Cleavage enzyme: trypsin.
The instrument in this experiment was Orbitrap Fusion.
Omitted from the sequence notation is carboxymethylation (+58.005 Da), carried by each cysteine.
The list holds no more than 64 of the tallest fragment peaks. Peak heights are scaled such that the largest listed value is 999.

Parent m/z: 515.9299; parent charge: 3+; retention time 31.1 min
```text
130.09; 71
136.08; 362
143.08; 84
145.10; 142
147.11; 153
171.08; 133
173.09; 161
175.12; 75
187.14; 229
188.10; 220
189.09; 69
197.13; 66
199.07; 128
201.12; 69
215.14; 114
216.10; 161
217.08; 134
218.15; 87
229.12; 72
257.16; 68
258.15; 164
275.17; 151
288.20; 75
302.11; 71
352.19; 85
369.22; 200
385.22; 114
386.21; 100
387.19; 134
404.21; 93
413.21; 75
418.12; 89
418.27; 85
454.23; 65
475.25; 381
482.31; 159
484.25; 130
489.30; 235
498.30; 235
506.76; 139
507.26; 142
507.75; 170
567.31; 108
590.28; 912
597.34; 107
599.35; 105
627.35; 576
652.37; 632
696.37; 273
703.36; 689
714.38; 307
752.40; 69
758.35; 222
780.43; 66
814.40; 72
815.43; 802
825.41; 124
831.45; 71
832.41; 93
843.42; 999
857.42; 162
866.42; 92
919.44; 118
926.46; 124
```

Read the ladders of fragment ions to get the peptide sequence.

The precursor's neutral mass is 1544.768 Da, given m/z 515.9299 and charge 3+.

Reading the y ions from the C-terminus, with water plus a proton (19.018) as the start:
y1 147.11: +128.09 = K
y2 275.17: +128.06 = Q
y3 404.21: +129.04 = E
y4 475.25: +71.04 = A
y5 590.28: +115.03 = D
y6 703.36: +113.08 = L/I
y7 832.41: +129.05 = E
y8 919.44: +87.03 = S
Step from the final y ion to the whole peptide (MH+): 626.34 = a gap that this step does not resolve

From the N-terminus, the b series, with one proton (1.007) as its origin:
b? 385.22: +384.21 = a gap that this step does not resolve
b? 498.30: +113.08 = L/I
b? 627.35: +129.05 = E
b? 714.38: +87.03 = S
b? 843.42: +129.04 = E

Putting the steps together: [384.21]LESELDAEQK. This is not a full sequence. Leu and Ile weigh the same, so both are written L.

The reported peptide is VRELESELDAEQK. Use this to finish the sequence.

The gap of 384.21 is VRE, calculated 384.212.
The whole peptide comes to 1544.768 Da, against 1544.768 measured.

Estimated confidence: 0.99
Fragment assignments: 147.11 (y1) | 275.17 (y2) | 404.21 (y3) | 475.25 (y4) | 590.28 (y5) | 703.36 (y6) | 352.19 (y6(2+)) | 832.41 (y7) | 919.44 (y8) | 385.22 (b3) | 498.30 (b4) | 627.35 (b5) | 714.38 (b6) | 843.42 (b7) | 130.09 (y1-NH3) | 257.16 (y2-H2O) | 258.15 (y2-NH3) | 386.21 (y3-H2O) | 387.19 (y3-NH3) | 814.40 (y7-H2O) | 696.37 (b6-H2O) | 825.41 (b7-H2O) | 413.21 (b7-H2O(2+)) | 599.35 (a5) | 815.43 (a7) | 189.09 (internal ES-CO) | 199.07 (internal ES-H2O) | 201.12 (internal LD-CO) | 217.08 (internal ES) | 229.12 (internal LD)
Probable co-eluting peptide: TAVCDIPPR/2 at m/z 515.26, with 173.09 (b2) | 175.12 (y1) | 369.22 (y3) | 482.31 (y4) | 597.34 (y5) | 758.35 (y6) | 857.42 (y7)